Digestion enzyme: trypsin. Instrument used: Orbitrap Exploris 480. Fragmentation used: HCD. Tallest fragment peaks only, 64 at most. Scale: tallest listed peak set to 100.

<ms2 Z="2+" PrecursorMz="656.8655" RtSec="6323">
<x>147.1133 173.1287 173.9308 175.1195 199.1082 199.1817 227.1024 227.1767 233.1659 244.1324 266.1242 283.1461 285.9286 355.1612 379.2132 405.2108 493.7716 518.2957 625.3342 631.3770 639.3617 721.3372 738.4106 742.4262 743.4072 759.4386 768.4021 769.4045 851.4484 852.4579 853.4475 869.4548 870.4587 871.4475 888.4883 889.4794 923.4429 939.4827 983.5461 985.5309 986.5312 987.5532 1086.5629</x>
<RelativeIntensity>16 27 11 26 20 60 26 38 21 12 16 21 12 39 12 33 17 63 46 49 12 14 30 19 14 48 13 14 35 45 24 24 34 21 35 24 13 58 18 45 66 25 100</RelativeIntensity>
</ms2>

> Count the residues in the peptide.
11 amino acid residues.

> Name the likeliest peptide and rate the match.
{"LIFSNISSIYR": 0.99}

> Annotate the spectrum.
175.1195 -> y1, 199.1817 -> a2, 227.1767 -> b2, 625.3342 -> y5, 738.4106 -> y6, 852.4579 -> y7, 939.4827 -> y8, 1086.5629 -> y9